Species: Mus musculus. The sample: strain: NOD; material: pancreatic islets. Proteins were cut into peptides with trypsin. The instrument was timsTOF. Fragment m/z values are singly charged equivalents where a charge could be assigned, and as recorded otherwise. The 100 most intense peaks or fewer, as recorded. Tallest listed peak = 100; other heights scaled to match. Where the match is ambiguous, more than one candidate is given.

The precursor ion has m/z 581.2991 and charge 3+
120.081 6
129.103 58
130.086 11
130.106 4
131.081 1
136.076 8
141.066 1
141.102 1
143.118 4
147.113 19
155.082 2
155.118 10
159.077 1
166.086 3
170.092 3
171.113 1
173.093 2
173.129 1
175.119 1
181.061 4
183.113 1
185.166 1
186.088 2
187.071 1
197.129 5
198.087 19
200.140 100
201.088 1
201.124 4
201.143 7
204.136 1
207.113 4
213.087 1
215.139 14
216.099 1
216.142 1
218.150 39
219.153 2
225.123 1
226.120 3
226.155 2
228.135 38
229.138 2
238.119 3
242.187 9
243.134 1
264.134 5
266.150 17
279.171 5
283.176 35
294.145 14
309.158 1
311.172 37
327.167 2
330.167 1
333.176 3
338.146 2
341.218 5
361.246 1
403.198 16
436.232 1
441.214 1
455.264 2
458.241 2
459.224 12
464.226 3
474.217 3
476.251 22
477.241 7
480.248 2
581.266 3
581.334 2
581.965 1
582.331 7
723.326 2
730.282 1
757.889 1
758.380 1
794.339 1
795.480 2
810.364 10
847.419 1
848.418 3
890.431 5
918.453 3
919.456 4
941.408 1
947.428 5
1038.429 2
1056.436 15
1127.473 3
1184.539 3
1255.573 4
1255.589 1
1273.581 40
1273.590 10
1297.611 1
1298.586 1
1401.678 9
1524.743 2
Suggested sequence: [Carbamidomethyl]-GIIKPGATHSNEFDAK
Match confidence: leaning
Identified fragments:
- F immonium, 120.08
- y1-H2O, 129.10
- y1-NH3, 130.09
- y1-H2O iso1, 130.11
- y1, 147.11
- PG internal, 155.08
- DA-CO internal, 159.08
- AT internal, 173.09
- DA internal, 187.07
- a2, 200.14
- y2-NH3, 201.12
- a2 iso1, 201.14
- y2, 218.15
- y2 iso1, 219.15
- PGA internal, 226.12
- b4-H2O^2, 226.16
- b2, 228.14
- b2 iso1, 229.14
- IK internal, 242.19
- KPG internal, 283.18
- PGAT internal, 327.17
- y3, 333.18
- b3, 341.22
- PGATH internal, 464.23
- y8^2, 474.22
- y4, 480.25
- y6, 723.33
- y14^2, 757.89
- b8, 795.48
- y7, 810.36
- y8, 947.43
- y12-H2O, 1255.57
- y12, 1273.58
- y13, 1401.68
- b14, 1524.74